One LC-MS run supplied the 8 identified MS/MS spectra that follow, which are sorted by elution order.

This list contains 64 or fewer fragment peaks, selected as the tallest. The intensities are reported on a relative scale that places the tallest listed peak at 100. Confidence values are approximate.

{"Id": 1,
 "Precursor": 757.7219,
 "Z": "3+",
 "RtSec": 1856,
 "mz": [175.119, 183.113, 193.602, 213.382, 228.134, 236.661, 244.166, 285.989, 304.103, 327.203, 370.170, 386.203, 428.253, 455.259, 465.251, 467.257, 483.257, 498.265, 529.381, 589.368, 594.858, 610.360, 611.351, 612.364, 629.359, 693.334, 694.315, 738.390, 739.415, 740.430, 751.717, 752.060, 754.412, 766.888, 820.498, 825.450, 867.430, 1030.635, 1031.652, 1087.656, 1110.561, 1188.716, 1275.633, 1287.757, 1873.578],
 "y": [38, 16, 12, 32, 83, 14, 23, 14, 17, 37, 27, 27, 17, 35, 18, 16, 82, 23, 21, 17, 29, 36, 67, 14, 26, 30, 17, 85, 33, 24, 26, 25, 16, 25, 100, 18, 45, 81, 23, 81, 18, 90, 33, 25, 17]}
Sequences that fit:
- NVRGEVVASTFDKEPTEHVR with an M+1 precursor [0.90]
Mods: none; Cleavages seen: 7 of 19
Peaks accounted for: 175.119 -> y1; 498.265 -> y8²⁺; 738.390 -> y6; 751.717 -> prec-NH3³⁺; 754.412 -> b7; 766.888 -> b14²⁺; 825.450 -> b8; 867.430 -> y7; 1110.561 -> y9; 1275.633 -> b12

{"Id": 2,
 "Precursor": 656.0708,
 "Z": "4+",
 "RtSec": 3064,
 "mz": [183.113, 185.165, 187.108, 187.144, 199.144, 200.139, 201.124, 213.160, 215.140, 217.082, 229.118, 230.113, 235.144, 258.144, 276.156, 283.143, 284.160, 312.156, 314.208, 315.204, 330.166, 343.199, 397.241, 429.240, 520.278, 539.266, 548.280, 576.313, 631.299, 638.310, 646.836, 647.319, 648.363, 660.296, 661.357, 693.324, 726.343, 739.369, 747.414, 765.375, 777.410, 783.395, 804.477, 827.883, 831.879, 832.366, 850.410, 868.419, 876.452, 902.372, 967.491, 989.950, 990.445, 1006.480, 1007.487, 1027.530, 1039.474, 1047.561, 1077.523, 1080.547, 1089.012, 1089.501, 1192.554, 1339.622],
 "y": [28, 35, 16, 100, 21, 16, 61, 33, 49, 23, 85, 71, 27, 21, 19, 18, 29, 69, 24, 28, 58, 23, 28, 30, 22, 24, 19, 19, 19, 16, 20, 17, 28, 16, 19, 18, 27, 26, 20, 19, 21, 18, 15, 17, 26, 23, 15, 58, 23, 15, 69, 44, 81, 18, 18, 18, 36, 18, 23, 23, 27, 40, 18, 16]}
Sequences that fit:
- IDTIVVSTQHDAFDANDEKMLEK with an M+2 precursor [0.99]
Mods: none; Cleavages seen: 15 of 22
Peaks accounted for: 201.124 -> a2; 229.118 -> b2; 258.144 -> y2-H2O; 276.156 -> y2; 312.156 -> b3-H2O; 314.208 -> internal-TIV; 330.166 -> b3; 520.278 -> y4; 539.266 -> y9²⁺; 631.299 -> y16³⁺; 648.363 -> y5; 660.296 -> y17³⁺; 693.324 -> y18³⁺; 726.343 -> y19³⁺; 777.410 -> y6; 831.879 -> y14²⁺; 989.950 -> y17²⁺; 990.445 -> y17²⁺ isotope; 1006.480 -> y8; 1007.487 -> y8 isotope; 1039.474 -> y18²⁺; 1077.523 -> y9; 1089.012 -> y19²⁺; 1192.554 -> y10; 1339.622 -> y11

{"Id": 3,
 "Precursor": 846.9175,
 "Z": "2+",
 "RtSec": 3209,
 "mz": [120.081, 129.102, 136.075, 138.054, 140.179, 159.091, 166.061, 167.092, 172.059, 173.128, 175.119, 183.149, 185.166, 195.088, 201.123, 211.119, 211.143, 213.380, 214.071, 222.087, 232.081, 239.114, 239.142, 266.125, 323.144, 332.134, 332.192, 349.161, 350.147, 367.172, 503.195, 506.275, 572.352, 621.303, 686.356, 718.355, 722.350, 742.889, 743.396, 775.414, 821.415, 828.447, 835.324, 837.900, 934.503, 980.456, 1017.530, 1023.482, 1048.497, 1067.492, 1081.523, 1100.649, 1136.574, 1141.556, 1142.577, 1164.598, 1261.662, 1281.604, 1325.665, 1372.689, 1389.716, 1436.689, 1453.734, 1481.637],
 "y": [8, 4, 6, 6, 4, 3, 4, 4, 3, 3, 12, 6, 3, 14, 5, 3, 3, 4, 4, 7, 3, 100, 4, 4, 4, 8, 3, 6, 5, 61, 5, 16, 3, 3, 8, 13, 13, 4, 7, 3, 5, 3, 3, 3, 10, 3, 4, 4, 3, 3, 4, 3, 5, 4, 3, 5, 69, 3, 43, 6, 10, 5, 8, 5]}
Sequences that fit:
- THQPFM(ox)LVTDMSLR with an M+1 precursor [0.99]
Mods: oxidation on M6; Cleavages seen: 8 of 13
Peaks accounted for: 120.081 -> imm. F; 173.128 -> internal-VT-CO; 175.119 -> y1; 201.123 -> internal-VT; 211.119 -> a2; 239.114 -> b2; 266.125 -> internal-HQ; 349.161 -> b3-H2O; 350.147 -> b3-NH3; 367.172 -> b3; 506.275 -> y4; 621.303 -> y5; 718.355 -> y12-H2O²⁺; 722.350 -> y6; 821.415 -> y7; 837.900 -> prec-NH3²⁺; 934.503 -> y8; 1261.662 -> y11-CH4SO; 1325.665 -> y11; 1389.716 -> y12-CH4SO; 1436.689 -> y12-NH3

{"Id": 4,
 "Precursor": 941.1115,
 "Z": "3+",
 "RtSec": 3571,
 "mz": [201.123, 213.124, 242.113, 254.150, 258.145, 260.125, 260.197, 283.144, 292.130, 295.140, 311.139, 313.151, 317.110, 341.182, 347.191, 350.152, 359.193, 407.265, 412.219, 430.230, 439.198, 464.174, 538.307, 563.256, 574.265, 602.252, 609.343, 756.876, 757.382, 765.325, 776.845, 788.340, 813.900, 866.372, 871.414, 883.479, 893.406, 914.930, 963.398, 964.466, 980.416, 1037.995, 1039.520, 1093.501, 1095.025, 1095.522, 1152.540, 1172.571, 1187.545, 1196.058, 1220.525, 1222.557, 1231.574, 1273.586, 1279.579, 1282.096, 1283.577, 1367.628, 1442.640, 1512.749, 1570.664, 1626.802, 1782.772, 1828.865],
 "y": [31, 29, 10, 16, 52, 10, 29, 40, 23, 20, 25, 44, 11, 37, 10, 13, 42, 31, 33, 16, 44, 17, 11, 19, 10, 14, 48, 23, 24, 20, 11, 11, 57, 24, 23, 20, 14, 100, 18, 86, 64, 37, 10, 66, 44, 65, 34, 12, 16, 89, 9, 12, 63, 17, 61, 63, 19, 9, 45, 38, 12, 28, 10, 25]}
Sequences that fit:
- SAVTASDNFVSDNPGSVYREDAMFIK with an M+1 precursor [0.99]
Mods: none; Cleavages seen: 16 of 25
Peaks accounted for: 201.123 -> internal-VT; 242.113 -> internal-PGS; 258.145 -> b3; 260.125 -> internal-TAS; 260.197 -> y2; 317.110 -> internal-SDN; 341.182 -> b4-H2O; 350.152 -> internal-AMF; 359.193 -> b4; 407.265 -> y3; 412.219 -> b5-H2O; 430.230 -> b5; 538.307 -> y4; 609.343 -> y5; 756.876 -> y13²⁺; 757.382 -> y13²⁺ isotope; 813.900 -> y14²⁺; 871.414 -> y15²⁺; 893.406 -> b9; 914.930 -> y16²⁺; 964.466 -> y17²⁺; 1037.995 -> y18²⁺; 1095.025 -> y19²⁺; 1095.522 -> y19²⁺ isotope; 1152.540 -> y20²⁺; 1172.571 -> y9; 1187.545 -> y21-NH3²⁺; 1196.058 -> y21²⁺; 1222.557 -> y22-H2O²⁺; 1231.574 -> y22²⁺; 1273.586 -> y23-NH3²⁺; 1282.096 -> y23²⁺; 1512.749 -> y13; 1626.802 -> y14; 1828.865 -> y16

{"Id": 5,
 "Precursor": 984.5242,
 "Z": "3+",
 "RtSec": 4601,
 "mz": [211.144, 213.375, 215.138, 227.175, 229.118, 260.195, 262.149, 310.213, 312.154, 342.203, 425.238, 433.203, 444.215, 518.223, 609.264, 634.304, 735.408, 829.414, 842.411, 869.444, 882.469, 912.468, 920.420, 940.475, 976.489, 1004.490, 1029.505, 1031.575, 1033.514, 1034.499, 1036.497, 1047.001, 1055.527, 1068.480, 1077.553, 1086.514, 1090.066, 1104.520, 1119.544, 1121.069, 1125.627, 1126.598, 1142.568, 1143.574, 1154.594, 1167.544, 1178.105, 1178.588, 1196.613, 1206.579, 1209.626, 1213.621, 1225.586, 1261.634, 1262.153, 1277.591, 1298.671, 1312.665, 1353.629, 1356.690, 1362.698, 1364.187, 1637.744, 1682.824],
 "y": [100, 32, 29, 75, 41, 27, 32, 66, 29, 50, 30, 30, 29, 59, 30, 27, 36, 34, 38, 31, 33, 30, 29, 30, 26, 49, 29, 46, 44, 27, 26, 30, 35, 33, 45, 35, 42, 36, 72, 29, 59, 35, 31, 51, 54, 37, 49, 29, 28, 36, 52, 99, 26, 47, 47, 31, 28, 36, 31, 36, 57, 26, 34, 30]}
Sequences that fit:
- ILTTTLELNFESSNDKISSENVAAIIK with an M+1 precursor [0.90]
Mods: none; Cleavages seen: 9 of 26
Peaks accounted for: 227.175 -> b2; 260.195 -> y2; 310.213 -> b3-H2O; 976.489 -> y18²⁺; 1031.575 -> y10; 1033.514 -> y19²⁺; 1090.066 -> y20²⁺; 1154.594 -> y21²⁺; 1209.626 -> b22-H2O²⁺; 1261.634 -> y23²⁺; 1362.698 -> b12

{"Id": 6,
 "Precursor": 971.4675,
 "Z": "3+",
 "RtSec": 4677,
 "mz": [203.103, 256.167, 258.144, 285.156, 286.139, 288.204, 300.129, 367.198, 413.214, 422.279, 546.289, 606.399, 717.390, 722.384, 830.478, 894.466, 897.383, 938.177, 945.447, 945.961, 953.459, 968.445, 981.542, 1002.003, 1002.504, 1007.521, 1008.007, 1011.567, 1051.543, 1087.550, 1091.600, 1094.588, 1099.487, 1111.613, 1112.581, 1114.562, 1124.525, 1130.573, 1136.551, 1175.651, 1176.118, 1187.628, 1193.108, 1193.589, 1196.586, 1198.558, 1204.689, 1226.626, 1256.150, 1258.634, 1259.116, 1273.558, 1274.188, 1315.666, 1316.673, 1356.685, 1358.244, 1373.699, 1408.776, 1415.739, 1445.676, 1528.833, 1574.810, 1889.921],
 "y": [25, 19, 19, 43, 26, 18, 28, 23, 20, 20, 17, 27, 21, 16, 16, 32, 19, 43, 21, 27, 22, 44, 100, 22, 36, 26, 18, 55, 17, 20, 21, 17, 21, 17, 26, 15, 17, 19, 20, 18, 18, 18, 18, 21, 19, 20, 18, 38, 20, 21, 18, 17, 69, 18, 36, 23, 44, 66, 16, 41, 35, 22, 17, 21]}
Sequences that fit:
- TTTESM(ox)AAVLGGSDTVFNMPYDAIFKK with an M+2 precursor [0.90]
Mods: oxidation on M6; Cleavages seen: 10 of 26
Peaks accounted for: 203.103 -> b2; 286.139 -> b3-H2O; 422.279 -> y3; 606.399 -> y5; 945.447 -> y17²⁺; 981.542 -> y8; 1002.003 -> y18²⁺; 1002.504 -> y18²⁺ isotope; 1051.543 -> y19²⁺; 1094.588 -> y9-H2O; 1112.581 -> y9; 1226.626 -> y10; 1356.685 -> y11-NH3; 1373.699 -> y11; 1889.921 -> y17

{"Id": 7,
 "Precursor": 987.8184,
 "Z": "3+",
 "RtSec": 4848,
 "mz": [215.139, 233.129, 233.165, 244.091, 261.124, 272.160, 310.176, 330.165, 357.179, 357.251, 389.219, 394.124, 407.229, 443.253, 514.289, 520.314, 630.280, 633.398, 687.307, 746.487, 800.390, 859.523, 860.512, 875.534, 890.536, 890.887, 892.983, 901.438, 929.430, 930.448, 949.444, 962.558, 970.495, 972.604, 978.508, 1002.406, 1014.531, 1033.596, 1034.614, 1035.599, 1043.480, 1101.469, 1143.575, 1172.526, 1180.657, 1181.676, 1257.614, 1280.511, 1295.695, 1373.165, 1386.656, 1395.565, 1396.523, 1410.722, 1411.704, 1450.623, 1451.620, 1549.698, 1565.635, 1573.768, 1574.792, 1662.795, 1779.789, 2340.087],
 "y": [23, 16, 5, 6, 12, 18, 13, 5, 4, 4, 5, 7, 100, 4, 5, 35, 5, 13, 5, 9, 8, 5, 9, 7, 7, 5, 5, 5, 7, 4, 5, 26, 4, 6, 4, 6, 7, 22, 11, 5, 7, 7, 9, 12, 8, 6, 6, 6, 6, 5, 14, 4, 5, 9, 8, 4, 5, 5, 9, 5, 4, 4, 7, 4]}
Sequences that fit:
- TIGLDYTHIENEYDDFASEILLPYK with an M+2 precursor [0.99]
Mods: none; Cleavages seen: 18 of 24
Peaks accounted for: 215.139 -> b2; 233.129 -> internal-PY-CO; 244.091 -> internal-EN; 261.124 -> internal-PY; 272.160 -> b3; 310.176 -> y2; 330.165 -> internal-SEI; 357.179 -> internal-IEN; 389.219 -> y3-H2O; 394.124 -> internal-YDD; 407.229 -> y3; 443.253 -> internal-SEIL; 520.314 -> y4; 633.398 -> y5; 746.487 -> y6; 875.534 -> y7; 901.438 -> b8; 962.558 -> y8; 1014.531 -> b9; 1033.596 -> y9; 1143.575 -> b10; 1180.657 -> y10; 1257.614 -> b11; 1295.695 -> y11; 1373.165 -> y23²⁺; 1386.656 -> b12; 1410.722 -> y12; 1549.698 -> b13; 1573.768 -> y13; 1779.789 -> b15

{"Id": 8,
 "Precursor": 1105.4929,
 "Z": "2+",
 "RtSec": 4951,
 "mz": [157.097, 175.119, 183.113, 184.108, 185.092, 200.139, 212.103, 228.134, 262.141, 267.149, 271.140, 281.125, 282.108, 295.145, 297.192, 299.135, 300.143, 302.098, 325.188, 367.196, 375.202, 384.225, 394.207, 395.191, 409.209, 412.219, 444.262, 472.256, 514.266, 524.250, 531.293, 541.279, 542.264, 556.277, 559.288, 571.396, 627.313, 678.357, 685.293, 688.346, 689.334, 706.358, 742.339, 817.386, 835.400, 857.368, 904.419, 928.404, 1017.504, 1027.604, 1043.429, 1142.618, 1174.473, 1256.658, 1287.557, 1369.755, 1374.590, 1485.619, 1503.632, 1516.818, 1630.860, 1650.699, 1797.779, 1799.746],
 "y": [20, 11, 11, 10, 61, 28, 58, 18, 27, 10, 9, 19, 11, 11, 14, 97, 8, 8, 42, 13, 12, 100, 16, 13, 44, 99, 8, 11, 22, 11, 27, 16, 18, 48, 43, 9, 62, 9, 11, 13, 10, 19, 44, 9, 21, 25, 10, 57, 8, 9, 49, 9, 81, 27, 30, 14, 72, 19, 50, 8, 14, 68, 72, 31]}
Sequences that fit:
- SPNIFFESIMDADDAFFDK with an M+1 precursor [0.99]
Mods: none; Cleavages seen: 16 of 18
Peaks accounted for: 157.097 -> a2; 184.108 -> internal-PN-CO; 185.092 -> b2; 200.139 -> internal-NI-CO; 212.103 -> internal-PN; 228.134 -> internal-NI; 262.141 -> y2; 267.149 -> internal-FF-CO; 271.140 -> a3; 281.125 -> b3-H2O; 282.108 -> b3-NH3; 295.145 -> internal-FF; 299.135 -> b3; 302.098 -> internal-DAD; 325.188 -> internal-PNI; 375.202 -> internal-NIF; 384.225 -> a4; 394.207 -> b4-H2O; 395.191 -> b4-NH3; 409.209 -> y3; 412.219 -> b4; 472.256 -> internal-PNIF; 531.293 -> a5; 541.279 -> b5-H2O; 542.264 -> b5-NH3; 556.277 -> y4; 559.288 -> b5; 627.313 -> y5; 678.357 -> a6; 688.346 -> b6-H2O; 689.334 -> b6-NH3; 706.358 -> b6; 742.339 -> y6; 817.386 -> b7-H2O; 835.400 -> b7; 857.368 -> y7; 904.419 -> b8-H2O; 928.404 -> y8; 1017.504 -> b9-H2O; 1043.429 -> y9; 1174.473 -> y10; 1287.557 -> y11; 1374.590 -> y12; 1485.619 -> y13-H2O; 1503.632 -> y13; 1650.699 -> y14; 1797.779 -> y15

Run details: Species sampled: Maribacter sp. MAR_2009_72. The study asks how particle-associated Maribacter strains degrade laminarin without a canonical polysaccharide utilization locus. Maribacter sp. MAR_2009_72 was grown on limiting casamino acids alone or with added laminarin, glucose or galactose, in triplicate cultures, and whole-cell proteomes were compared. Recorded for this sample: strain: MAR_2009_72 (DSM 29384); material: cells; medium: HaHa_100V with 0.3 g/L casamino acids; treatment: galactose; dose: 2 g/L; time: harvest at OD600 0.25. Digest: trypsin. Fragment spectra were generated by HCD and measured on Q Exactive HF.